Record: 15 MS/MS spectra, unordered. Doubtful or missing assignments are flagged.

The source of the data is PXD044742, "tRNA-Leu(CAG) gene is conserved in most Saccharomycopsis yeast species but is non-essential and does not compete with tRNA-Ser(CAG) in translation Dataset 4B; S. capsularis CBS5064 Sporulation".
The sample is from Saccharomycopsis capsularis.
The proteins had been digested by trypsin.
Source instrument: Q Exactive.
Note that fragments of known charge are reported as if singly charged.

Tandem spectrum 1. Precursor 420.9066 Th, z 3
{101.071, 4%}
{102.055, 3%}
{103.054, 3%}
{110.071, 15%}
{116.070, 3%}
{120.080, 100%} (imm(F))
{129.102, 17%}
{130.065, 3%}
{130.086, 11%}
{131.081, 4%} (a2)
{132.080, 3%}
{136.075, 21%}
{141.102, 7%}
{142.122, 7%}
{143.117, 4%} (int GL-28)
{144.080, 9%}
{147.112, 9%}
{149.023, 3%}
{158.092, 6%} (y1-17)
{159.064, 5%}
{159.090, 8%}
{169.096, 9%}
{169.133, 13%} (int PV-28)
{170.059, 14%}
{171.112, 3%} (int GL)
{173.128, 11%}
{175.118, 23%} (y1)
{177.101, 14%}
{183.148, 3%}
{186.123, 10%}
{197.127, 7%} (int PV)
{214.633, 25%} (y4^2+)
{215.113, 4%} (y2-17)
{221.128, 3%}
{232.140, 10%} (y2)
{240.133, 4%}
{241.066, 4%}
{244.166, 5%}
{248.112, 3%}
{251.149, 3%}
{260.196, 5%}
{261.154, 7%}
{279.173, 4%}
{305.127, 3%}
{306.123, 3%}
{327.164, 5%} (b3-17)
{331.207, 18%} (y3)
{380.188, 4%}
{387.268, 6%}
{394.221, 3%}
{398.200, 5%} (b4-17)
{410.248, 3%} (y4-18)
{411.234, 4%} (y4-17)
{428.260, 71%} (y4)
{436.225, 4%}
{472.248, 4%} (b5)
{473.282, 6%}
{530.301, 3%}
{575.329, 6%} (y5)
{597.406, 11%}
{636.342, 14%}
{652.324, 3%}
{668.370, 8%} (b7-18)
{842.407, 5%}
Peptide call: SAK[+57.0215]AGLTFPVGR (confidence 0.70)

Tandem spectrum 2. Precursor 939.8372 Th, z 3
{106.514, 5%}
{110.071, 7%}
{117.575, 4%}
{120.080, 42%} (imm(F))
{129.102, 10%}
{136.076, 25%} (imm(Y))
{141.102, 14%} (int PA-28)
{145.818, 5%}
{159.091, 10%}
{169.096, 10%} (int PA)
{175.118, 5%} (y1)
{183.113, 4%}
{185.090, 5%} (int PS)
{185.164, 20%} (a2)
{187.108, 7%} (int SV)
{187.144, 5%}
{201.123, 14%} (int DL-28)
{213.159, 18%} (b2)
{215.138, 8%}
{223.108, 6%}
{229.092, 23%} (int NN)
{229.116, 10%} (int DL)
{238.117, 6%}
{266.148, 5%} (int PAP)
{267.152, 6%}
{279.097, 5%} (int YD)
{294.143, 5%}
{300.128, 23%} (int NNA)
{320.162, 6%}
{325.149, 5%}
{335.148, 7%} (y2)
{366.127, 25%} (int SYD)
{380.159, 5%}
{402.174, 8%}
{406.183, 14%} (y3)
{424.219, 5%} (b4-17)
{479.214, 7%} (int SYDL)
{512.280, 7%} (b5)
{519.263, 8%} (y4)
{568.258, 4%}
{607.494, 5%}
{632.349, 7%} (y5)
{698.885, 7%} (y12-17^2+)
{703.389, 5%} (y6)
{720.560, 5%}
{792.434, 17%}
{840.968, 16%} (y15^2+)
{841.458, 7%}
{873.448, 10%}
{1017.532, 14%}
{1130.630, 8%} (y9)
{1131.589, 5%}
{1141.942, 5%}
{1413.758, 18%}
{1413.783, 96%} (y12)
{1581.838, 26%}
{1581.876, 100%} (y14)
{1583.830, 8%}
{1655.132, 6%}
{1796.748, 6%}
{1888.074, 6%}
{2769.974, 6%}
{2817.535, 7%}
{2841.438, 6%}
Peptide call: VLNNAFSYDLVPAPSVIEK[+57.0215]ALLAC[+57.0215]R (confidence 0.65); or VLNNAFSYDLVPAPSVIE[+57.0215]KALLAC[+57.0215]R (confidence 0.10)
Positional isomers that this scan does not fully resolve.

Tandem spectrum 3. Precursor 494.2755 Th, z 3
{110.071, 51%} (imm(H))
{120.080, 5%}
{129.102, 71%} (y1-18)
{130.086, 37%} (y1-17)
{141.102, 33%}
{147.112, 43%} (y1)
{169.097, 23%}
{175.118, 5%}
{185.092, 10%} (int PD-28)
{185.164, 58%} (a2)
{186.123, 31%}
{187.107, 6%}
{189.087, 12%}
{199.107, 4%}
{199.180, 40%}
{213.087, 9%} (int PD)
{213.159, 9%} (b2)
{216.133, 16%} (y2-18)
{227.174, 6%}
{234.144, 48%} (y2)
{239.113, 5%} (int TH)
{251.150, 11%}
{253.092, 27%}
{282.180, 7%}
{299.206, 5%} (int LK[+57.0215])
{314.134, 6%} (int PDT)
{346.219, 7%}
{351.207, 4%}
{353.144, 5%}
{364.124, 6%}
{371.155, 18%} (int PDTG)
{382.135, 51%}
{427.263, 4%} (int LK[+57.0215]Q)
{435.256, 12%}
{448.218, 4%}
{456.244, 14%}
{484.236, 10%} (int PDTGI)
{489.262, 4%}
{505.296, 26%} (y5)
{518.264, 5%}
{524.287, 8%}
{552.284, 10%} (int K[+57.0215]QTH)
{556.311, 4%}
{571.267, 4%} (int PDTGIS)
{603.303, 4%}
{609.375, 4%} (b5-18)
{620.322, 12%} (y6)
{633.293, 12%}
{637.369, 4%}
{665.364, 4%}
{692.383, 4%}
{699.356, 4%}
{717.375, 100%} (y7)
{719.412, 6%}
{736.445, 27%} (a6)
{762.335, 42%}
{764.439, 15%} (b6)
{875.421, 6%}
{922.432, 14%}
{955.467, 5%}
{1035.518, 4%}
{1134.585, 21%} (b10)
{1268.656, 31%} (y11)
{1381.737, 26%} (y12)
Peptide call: VLK[+57.0215]QTHPDTGISK (confidence 0.70)

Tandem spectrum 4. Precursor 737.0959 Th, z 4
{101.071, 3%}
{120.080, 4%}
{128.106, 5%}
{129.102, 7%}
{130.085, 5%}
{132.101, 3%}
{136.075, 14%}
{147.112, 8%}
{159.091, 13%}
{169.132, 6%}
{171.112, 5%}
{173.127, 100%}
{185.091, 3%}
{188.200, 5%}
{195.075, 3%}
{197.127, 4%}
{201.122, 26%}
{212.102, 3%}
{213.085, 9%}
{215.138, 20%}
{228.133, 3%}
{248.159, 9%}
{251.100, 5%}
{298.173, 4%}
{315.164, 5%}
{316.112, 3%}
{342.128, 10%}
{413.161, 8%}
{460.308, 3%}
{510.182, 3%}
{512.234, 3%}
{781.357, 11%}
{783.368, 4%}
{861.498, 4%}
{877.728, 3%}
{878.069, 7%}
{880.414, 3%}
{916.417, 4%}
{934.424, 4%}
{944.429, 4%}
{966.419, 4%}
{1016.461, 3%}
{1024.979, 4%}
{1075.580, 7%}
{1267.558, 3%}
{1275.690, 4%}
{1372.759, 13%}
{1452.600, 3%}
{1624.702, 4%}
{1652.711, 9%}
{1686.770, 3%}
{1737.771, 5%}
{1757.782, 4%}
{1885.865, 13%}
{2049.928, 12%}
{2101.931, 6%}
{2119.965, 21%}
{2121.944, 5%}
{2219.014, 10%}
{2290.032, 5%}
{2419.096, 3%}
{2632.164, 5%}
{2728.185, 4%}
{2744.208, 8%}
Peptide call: not identified

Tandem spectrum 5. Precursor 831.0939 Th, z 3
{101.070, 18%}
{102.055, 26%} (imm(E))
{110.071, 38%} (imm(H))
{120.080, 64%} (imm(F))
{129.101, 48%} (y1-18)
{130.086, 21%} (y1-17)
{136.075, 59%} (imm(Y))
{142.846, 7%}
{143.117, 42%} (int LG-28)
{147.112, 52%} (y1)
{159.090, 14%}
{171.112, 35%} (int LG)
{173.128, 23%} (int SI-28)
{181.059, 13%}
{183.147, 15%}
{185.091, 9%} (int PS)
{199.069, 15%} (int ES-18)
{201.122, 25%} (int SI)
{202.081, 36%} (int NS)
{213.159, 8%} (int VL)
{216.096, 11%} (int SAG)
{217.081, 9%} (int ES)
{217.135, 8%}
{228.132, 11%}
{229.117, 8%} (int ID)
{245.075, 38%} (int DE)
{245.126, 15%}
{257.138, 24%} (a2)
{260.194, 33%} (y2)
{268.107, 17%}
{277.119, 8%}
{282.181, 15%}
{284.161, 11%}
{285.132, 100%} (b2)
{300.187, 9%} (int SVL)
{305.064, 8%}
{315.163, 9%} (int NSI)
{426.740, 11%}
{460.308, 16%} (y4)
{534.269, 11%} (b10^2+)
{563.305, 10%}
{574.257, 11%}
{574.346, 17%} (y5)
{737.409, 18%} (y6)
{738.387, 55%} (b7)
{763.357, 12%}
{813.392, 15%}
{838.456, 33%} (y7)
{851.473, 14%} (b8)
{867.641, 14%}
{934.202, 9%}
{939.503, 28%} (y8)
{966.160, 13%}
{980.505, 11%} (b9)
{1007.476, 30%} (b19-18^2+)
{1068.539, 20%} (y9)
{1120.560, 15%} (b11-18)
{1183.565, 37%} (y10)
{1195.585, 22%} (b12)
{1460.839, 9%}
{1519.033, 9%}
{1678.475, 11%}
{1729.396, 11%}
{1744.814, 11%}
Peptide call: FHPSVLGLESAGIDETTYNSILK (confidence 0.99)

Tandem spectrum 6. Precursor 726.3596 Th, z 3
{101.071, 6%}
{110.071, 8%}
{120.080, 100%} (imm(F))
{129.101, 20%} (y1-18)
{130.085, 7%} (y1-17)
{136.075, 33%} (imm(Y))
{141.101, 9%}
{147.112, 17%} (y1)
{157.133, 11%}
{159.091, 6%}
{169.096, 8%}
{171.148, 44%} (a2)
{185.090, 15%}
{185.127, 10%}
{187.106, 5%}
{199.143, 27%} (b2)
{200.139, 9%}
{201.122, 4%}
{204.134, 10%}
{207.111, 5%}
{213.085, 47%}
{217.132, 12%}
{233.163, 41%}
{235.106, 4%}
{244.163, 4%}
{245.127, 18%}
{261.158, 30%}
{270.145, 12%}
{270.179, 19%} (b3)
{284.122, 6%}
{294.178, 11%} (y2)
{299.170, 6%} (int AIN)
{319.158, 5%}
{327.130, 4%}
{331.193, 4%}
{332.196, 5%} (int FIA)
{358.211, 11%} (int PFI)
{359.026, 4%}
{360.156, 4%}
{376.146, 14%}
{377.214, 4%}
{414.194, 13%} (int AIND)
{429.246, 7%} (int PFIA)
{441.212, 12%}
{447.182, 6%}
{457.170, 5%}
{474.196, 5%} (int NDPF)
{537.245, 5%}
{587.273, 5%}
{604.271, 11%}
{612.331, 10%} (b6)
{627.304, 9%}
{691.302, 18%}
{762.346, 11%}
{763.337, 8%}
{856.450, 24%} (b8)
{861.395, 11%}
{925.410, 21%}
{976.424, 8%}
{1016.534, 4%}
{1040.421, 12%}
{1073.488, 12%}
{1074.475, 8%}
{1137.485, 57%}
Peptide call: VVAINDPFIAPEYASYMFK picked at isotope +2 (confidence 0.35); or VVAIN[+0.9840]DPFIAPEYASYMFK picked at isotope +1 (confidence 0.20)
A deamidated peptide is hard to tell from a heavier isotope of the unmodified one.

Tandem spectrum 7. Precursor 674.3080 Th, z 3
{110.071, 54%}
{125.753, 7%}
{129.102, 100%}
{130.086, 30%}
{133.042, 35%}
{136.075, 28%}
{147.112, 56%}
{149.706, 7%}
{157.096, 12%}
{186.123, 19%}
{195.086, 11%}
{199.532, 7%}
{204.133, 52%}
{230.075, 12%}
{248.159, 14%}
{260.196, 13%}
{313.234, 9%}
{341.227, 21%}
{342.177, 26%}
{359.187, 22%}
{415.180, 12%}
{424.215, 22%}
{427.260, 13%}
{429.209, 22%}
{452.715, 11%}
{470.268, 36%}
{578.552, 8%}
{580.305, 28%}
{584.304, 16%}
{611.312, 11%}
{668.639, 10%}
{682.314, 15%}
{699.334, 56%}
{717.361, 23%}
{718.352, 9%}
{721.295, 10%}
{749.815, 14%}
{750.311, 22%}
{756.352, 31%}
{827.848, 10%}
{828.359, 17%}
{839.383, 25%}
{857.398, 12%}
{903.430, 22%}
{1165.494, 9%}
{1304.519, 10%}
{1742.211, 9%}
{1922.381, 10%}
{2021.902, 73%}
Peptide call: unidentified

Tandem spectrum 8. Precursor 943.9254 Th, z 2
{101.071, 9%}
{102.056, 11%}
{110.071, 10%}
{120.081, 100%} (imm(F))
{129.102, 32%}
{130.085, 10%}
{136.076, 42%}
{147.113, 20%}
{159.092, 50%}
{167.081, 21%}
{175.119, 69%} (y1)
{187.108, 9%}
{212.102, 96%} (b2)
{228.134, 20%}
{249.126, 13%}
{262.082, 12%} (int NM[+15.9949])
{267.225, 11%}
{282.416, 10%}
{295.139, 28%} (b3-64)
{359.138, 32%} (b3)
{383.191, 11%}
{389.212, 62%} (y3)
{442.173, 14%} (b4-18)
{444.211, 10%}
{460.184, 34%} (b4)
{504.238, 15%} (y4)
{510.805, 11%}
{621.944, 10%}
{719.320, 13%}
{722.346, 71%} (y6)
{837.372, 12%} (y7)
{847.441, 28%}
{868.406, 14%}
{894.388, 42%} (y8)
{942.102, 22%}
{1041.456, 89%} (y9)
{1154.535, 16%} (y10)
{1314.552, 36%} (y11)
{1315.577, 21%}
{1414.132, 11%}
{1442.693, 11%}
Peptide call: PNM[+15.9949]TIC[+57.0215]IFGDAFDVDR (confidence 0.99)

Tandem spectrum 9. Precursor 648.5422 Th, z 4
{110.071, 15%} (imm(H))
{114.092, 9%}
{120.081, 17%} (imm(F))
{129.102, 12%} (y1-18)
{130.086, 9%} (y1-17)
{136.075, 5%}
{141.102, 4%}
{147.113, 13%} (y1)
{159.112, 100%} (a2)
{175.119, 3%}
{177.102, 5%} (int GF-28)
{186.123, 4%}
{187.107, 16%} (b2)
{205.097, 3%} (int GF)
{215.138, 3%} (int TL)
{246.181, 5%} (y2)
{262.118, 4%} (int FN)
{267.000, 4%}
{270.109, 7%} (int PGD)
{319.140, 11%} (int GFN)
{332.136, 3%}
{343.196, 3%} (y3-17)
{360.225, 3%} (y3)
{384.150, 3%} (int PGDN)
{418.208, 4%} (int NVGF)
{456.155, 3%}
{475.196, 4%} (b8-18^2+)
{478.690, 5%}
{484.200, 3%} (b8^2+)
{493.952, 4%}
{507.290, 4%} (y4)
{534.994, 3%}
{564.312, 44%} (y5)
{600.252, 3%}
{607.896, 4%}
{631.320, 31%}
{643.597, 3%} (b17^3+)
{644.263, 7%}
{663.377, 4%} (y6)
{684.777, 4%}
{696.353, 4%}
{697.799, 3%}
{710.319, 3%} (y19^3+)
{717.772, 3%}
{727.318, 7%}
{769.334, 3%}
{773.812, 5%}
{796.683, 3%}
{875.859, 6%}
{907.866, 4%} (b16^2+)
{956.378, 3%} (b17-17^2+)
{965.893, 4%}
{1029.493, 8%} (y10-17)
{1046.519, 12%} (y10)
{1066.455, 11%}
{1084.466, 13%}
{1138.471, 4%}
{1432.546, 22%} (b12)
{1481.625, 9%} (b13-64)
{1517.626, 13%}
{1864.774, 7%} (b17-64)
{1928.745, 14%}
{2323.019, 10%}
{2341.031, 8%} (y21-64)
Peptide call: SVEM[+15.9949]HHETLEQGLPGDNVGFNVK with a calcium ion in place of two protons (+37.947 Da) (unlocalised) (confidence 0.75); or SVEMH[+15.9949]HETLEQGLPGDNVGFNVK with a calcium ion in place of two protons (+37.947 Da); the site is not settled (confidence 0.10)
Positional isomers that this scan does not fully resolve.

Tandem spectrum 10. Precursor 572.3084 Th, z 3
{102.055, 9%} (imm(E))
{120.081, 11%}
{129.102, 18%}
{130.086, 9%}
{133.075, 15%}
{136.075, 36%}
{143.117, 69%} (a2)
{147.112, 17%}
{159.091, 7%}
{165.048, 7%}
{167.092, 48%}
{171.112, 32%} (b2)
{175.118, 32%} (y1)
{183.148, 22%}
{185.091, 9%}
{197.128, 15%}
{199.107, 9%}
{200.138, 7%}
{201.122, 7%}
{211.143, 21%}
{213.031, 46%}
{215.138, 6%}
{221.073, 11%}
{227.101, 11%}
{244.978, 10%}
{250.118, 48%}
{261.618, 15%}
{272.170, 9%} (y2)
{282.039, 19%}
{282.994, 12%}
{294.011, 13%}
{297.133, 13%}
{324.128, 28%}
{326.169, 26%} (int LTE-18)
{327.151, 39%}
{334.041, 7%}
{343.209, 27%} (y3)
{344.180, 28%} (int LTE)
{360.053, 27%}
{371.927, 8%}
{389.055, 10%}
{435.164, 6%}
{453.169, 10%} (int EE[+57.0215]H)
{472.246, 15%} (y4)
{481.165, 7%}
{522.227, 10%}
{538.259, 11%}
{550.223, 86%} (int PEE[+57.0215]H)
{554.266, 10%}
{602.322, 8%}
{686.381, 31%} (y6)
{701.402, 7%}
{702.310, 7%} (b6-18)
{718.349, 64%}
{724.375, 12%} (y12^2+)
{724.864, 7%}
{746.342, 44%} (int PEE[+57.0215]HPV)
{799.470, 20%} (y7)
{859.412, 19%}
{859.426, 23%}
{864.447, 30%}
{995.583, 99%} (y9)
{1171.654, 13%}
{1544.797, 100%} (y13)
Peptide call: VAPEE[+57.0215]HPVLLTEAPR (confidence 0.30); or VAPE[+57.0215]EHPVLLTEAPR (confidence 0.30); or VAPEEH[+57.0215]PVLLTEAPR (confidence 0.10)
Positional isomers that this scan does not fully resolve.

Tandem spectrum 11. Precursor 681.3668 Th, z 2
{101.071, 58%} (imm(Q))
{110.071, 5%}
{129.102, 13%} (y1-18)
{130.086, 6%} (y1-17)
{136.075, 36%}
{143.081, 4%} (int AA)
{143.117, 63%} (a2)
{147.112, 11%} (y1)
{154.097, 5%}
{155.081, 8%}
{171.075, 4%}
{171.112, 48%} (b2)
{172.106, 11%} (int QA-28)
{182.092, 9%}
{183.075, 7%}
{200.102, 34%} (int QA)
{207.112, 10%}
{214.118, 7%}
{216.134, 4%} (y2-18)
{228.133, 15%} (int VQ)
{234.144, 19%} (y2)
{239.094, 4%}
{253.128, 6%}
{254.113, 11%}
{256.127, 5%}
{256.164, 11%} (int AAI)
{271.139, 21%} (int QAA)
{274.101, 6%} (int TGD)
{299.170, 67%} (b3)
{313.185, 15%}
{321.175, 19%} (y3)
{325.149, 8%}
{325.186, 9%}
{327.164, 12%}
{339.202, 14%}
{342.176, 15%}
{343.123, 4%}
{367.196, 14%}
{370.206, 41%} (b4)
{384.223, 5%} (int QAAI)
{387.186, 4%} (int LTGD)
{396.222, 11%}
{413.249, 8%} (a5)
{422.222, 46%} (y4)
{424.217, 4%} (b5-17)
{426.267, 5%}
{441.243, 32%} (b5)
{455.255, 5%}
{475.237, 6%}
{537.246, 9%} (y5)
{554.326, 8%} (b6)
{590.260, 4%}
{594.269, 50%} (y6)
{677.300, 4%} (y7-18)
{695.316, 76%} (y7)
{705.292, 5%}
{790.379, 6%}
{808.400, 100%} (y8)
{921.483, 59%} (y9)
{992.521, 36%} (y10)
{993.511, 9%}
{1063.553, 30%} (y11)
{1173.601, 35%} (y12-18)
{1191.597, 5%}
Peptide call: AVQAAILTGDTSSK (confidence 0.99)

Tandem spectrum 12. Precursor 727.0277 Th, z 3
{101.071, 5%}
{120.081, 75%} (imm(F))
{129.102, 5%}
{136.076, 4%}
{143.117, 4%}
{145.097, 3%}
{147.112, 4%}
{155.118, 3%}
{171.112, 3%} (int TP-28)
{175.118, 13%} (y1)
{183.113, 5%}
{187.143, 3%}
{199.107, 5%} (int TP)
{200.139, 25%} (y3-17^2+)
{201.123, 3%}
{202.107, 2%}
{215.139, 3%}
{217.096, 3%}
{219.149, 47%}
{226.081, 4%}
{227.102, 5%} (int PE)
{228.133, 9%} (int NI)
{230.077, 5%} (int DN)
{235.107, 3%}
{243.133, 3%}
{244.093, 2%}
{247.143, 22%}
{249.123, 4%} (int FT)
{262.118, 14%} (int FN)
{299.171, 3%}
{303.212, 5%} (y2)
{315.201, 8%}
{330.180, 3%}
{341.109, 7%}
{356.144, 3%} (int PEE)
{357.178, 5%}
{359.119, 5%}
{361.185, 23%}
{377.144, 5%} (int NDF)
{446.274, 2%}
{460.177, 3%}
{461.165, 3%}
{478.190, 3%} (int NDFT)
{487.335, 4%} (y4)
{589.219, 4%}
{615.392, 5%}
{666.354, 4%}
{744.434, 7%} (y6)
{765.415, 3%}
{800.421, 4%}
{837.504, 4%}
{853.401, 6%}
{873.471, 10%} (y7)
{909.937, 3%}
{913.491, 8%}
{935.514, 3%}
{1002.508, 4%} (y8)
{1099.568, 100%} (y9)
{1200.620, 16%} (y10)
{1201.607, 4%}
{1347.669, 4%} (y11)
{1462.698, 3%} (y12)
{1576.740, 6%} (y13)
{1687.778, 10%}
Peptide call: IFNIDNDFTPEEE[+57.0215]AAIKR (confidence 0.30); or IFNIDNDFTPEEEAAIK[+57.0215]R (confidence 0.15)
Positional isomers that this scan does not fully resolve.

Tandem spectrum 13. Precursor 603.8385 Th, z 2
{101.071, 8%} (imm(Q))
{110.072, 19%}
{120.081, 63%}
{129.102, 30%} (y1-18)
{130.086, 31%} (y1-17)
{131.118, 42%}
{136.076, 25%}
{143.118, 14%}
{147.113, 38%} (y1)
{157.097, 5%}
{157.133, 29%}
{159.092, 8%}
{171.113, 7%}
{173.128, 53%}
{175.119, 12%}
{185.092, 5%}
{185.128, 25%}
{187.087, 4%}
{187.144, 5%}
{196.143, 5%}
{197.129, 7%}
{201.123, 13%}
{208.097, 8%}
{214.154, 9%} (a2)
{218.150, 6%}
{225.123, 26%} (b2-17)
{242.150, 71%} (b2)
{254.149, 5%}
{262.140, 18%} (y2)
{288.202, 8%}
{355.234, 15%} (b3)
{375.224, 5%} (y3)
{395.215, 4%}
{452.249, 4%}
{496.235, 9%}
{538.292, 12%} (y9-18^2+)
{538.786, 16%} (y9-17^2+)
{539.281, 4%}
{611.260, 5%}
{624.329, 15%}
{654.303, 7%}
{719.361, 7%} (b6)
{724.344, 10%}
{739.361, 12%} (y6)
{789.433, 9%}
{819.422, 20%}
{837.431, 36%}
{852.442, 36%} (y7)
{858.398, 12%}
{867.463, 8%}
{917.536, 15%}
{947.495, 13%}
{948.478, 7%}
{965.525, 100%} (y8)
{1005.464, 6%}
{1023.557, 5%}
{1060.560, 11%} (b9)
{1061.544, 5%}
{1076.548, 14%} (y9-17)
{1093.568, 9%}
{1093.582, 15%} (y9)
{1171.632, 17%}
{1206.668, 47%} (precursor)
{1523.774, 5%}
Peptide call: IQLIDNLLDK plus a sodium ion in place of a proton (+21.982 Da), site not determined (confidence 0.90)

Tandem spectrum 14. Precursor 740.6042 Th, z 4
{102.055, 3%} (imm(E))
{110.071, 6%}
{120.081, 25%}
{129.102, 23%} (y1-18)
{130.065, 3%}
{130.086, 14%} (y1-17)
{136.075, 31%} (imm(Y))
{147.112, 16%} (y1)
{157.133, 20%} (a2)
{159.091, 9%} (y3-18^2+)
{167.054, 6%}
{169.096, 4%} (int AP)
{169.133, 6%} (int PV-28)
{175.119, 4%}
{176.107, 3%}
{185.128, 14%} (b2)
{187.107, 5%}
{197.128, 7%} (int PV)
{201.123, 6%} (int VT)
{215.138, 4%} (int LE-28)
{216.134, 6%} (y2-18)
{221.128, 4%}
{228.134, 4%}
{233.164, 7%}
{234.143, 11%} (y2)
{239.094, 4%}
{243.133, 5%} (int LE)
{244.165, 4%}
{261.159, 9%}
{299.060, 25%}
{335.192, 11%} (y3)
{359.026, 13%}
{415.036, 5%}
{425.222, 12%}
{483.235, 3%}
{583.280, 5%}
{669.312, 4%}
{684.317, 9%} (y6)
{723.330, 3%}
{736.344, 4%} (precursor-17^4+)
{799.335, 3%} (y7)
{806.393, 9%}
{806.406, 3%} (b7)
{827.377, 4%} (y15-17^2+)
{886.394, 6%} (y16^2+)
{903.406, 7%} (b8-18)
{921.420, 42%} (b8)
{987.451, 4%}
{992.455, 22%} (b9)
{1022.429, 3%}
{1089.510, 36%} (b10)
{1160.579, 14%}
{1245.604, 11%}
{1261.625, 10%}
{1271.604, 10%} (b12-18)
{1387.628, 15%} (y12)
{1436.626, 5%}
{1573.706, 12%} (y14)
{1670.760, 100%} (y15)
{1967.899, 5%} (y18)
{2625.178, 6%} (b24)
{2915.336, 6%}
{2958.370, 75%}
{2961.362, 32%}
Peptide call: ALLELLDDAPVTPGETRPAYDGYETSK plus a potassium ion in place of a proton (+37.956 Da), site not determined (confidence 0.90)

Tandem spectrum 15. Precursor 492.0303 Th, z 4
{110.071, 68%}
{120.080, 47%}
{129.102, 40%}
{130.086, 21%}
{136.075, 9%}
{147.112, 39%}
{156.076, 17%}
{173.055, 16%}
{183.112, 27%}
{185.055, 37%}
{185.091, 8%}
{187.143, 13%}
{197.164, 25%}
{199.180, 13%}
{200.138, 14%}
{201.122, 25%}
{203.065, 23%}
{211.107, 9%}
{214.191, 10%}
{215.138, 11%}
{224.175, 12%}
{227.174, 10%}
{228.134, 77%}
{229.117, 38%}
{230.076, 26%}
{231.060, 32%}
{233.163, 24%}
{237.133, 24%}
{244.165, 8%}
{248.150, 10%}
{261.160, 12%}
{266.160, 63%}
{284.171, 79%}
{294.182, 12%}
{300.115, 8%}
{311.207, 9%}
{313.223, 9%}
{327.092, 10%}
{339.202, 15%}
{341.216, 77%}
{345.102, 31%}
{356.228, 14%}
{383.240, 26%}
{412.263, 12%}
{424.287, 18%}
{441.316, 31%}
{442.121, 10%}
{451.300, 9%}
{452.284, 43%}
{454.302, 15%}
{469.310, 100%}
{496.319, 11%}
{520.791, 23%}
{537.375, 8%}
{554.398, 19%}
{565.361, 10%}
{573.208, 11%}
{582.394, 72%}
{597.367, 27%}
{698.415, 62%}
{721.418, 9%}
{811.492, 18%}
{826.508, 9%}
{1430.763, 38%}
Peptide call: not identified